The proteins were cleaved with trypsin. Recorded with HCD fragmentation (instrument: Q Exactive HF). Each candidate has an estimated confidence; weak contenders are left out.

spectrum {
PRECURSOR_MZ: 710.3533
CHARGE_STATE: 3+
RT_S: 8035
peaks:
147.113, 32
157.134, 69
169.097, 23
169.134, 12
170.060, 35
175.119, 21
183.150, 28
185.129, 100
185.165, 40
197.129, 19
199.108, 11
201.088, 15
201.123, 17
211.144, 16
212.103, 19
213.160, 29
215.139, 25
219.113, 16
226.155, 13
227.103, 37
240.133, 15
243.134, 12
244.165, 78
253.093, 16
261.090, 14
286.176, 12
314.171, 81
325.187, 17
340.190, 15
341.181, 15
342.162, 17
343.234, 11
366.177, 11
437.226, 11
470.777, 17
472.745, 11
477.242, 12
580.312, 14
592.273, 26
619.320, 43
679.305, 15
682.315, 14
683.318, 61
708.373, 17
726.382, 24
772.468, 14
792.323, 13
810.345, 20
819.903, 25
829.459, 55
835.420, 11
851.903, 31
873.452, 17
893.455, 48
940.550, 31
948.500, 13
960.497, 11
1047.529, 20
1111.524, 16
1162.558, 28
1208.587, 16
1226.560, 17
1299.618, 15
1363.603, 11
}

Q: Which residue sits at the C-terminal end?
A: Arginine, symbol R.

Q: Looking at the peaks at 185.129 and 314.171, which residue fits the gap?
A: The gap equals 129.042 and corresponds to glutamate (E), which has a residue mass of 129.043.

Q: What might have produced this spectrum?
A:
* LAEIPELHDSMPLPYM(+15.99)TR (99%)

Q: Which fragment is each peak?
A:
y1: 175.119
y3^2: 212.103
y5: 683.318
y5^2: 342.162
y7: 893.455
y9: 1111.524
y10: 1226.560
y11: 1363.603
y11^2: 682.315
y14^2: 851.903
b2: 185.129
b3: 314.171
y5-CH4SO: 619.320
y7-CH4SO: 829.459
y8-CH4SO: 960.497
y9-CH4SO: 1047.529
y10-CH4SO: 1162.558
y11-CH4SO: 1299.618
y14-CH4SO^2: 819.903
a2: 157.134
a3: 286.176
int. LHD: 366.177
int. PELH: 477.242
int. PELHD: 592.273
int. PELHDS: 679.305
Probably co-isolated: IVMELYDDVVPK [z=2] - y1 147.113, b2 213.160, y2 244.165, y3 343.234, y7 835.420, y8 948.500, y10 1208.587